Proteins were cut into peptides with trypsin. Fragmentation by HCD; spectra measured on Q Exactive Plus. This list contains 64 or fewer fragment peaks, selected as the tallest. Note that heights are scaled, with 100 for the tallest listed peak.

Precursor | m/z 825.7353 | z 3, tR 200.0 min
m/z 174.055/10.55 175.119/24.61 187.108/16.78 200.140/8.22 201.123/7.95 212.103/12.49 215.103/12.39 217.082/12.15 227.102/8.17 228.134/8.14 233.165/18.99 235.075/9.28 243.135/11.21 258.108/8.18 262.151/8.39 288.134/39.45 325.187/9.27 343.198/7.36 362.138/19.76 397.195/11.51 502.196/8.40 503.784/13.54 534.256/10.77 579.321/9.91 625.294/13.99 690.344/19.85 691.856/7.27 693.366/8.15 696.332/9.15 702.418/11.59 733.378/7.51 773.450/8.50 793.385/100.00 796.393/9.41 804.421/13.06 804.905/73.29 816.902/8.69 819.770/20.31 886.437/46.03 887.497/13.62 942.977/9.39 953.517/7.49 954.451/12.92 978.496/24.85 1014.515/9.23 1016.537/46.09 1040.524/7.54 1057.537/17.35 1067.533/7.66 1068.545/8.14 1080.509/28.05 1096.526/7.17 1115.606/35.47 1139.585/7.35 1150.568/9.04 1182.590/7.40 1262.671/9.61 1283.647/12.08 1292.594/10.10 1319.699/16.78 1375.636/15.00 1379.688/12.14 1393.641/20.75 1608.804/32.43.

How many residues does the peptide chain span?
21 residues long.

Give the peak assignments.
579.321 y4+, 693.366 y5+ +N, 953.517 y7+ +FL, 1068.545 y8+ +D, 1182.590 y9+ +N, 1283.647 y10+ +T, 691.856 y11++ +V, 1608.804 y13+ +PQ(deam), 804.905 y13++, 886.437 y14++ +Y, 942.977 y15++ +L, 978.496 y16++ +A, 1057.537 y18++ +SA, 215.103 b2+ +DV, 362.138 b3+ +M(ox), 796.393 y13-NH3++, 502.196 b5-H2O+, 187.108 a2+, 343.198 int(SAAL)

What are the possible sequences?
DVM(ox)SAALYPQ(deam)VTNDFLNFREK, 0.98